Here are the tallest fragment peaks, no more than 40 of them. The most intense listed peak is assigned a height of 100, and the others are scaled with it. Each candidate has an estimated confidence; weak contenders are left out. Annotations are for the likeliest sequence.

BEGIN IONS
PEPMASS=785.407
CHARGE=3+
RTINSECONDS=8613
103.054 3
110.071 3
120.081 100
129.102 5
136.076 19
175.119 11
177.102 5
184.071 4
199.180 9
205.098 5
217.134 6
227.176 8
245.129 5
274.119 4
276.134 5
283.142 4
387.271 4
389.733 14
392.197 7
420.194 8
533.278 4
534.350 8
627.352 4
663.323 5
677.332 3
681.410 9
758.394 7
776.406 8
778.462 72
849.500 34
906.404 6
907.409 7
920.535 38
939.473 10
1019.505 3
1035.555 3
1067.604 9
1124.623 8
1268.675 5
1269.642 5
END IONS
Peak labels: 175.119 y1, 387.271 y3, 681.410 y5, 778.462 y6, 389.733 y6++, 849.500 y7, 920.535 y8, 1067.604 y9, 1124.623 y10, 1268.675 y12, 227.176 b2, 677.332 b6, 776.406 b7, 939.473 b8, 758.394 b7-H2O, 199.180 a2, 177.102 FG-CO internal, 205.098 FG internal, 217.134 PF-CO internal, 245.129 PF internal, 276.134 GFA internal, 392.197 PFF internal, 120.081 imm F, 136.076 imm Y
Peptide: LLAMM[+15.9949]TVYFGSGFAAPFFIVR (50%) or LLAM[+15.9949]MTVYFGSGFAAPFFIVR (45%)
These differ only in where the modification sits.
From protein: Cytochrome c oxidase subunit 7C, mitochondrial (Cox7c, P17665); Residues: 37-57; Precursor neutral mass: 2353.199 Da

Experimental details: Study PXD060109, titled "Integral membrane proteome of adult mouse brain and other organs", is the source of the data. Organism of origin: Mus musculus. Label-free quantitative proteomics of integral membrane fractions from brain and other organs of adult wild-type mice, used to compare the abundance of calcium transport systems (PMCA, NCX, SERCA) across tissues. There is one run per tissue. Conditions of this sample: genotype: wild type; material: heart; extract: integral membrane fraction (carbonate-extracted); time: adult. The proteins underwent trypsin digestion.